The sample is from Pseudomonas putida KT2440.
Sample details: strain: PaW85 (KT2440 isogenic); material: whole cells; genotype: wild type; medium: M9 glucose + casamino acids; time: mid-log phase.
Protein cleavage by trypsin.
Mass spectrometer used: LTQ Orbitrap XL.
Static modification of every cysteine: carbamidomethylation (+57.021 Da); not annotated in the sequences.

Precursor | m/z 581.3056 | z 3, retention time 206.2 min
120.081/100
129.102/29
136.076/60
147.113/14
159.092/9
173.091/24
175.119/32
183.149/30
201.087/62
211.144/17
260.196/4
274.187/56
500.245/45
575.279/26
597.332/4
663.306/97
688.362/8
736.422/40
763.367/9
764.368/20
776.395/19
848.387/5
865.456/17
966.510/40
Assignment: IRDDYITEFDTLLK
Probability correct: 0.99
Modifications: none; Calculated mass: 1740.8934 Da; Precursor mass error: +0.9 ppm; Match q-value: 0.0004; Neutral mass: 1740.895 Da
Fragment assignments: 120.08 (immonium F), 663.31 (b(5)+), 136.08 (immonium Y), 500.25 (b(4)+), 966.51 (y(8)+), 736.42 (y(6)+), 129.10 (y(1)-H2O+), 776.40 (b(6)+), 865.46 (y(7)+), 147.11 (y(1)+), 260.20 (y(2)+)